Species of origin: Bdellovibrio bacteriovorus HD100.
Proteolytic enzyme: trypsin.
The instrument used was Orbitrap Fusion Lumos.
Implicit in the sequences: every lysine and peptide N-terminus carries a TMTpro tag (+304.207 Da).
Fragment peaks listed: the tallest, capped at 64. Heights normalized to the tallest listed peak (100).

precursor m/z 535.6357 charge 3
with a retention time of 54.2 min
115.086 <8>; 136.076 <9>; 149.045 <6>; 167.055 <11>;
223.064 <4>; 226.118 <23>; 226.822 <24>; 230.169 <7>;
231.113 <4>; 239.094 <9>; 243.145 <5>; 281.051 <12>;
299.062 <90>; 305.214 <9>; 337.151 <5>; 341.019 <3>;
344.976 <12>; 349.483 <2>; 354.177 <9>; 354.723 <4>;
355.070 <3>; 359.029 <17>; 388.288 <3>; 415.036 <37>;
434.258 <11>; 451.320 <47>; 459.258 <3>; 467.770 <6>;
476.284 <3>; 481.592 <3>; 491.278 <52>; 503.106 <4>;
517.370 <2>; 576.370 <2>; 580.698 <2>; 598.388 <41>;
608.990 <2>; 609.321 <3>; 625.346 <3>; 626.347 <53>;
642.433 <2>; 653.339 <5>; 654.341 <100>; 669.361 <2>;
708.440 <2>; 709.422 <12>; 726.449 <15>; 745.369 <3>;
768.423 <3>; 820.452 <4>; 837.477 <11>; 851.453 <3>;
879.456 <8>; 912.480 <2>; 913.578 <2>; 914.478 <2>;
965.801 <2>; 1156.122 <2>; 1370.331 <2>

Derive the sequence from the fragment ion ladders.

Precursor (3+) at m/z 535.6357: neutral mass 1603.885 Da.

y ions in order from the C-terminus, measured from water plus a proton (19.018):
y1 451.320: +432.302 = K(+304.21)
y2 598.388: +147.068 = F
y3 726.449: +128.061 = Q
From the last y ion to the intact peptide (MH+): 878.44 = a gap that this step does not resolve

b ions: N-terminus first, starting mass one proton (1.007):
b1 434.258: +433.251 = E with the terminal +304.21
b2 491.278: +57.020 = G
b3 654.341: +163.063 = Y
b5 879.456: +225.115 = a gap (could be P + Q, in either order)
Gap from the last b ion to MH+ - H2O: 707.43 = a gap that this step does not resolve

So far the sequence reads EGY{225.115}QFK, with masses in place of the unread parts.

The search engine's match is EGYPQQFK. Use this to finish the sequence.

- PQ: calculated 225.111, observed 225.115
Total: 1603.886 Da calculated, 1603.885 Da from the precursor.

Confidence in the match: confident
Labelled peaks: 136.076 Y immonium | 226.118 internal PQ | 305.214 cleaved tag | 354.177 internal PQQ | 434.258 b1 | 451.320 y1 | 467.770 y5-NH3²⁺ | 476.284 y5²⁺ | 491.278 b2 | 598.388 y2 | 626.347 a3 | 654.341 b3 | 708.440 y3-H2O | 709.422 y3-NH3 | 726.449 y3 | 837.477 y4-NH3 | 851.453 a5 | 879.456 b5